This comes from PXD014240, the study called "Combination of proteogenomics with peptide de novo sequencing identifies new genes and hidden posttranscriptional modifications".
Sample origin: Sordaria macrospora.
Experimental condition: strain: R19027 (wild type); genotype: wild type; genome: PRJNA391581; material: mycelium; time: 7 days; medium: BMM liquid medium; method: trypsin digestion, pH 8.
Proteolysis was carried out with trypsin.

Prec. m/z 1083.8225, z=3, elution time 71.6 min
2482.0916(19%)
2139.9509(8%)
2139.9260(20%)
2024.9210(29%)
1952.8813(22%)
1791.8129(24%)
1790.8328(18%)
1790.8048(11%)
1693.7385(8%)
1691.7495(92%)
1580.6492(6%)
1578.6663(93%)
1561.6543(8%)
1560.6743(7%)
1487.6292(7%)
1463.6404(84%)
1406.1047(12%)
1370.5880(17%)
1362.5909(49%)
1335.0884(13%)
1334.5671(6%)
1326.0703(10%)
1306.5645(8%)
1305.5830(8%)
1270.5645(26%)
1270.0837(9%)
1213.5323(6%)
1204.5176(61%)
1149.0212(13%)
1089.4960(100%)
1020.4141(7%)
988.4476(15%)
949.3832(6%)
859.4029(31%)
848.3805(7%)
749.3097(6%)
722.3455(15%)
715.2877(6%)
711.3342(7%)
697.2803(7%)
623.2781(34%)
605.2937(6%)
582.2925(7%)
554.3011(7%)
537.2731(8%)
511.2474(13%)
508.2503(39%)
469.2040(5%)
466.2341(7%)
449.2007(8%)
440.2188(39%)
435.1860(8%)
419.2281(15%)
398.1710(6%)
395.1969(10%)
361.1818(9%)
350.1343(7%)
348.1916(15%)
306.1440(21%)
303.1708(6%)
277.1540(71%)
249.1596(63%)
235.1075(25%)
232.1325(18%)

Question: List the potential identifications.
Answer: {"YLYAAEGGEGVDAYVIDTGTN(+0.98)TEHVDFEGR": "99%"}

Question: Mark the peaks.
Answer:
235.1075: int YA
249.1596: a2
277.1540: b2
306.1440: int YAA
348.1916: int LYA
350.1343: int DAY
361.1818: y3
419.2281: int LYAA
435.1860: int YAAE
440.2188: b3
449.2007: int VDAY
508.2503: y4
554.3011: a5
582.2925: b5
623.2781: y5
711.3342: b6
722.3455: y6
859.4029: y7
988.4476: y8
1089.4960: y9
1204.5176: y10
1305.5830: y11
1326.0703: y25-NH3++
1362.5909: y12
1463.6404: y13
1561.6543: y14-NH3
1578.6663: y14
1691.7495: y15
1790.8328: y16
2024.9210: y18
2139.9509: y19
2482.0916: y23

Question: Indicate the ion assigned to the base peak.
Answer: m/z 1089.4960: y9, the last 9 residues (TEHVDFEGR), charge 1+.

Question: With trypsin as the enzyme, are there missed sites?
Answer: No, none.

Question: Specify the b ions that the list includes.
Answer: b2, b3, b5 and b6.

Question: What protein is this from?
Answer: Uncharacterized protein (SMACR_01351, A0A8S8ZR45), residues 174 to 203.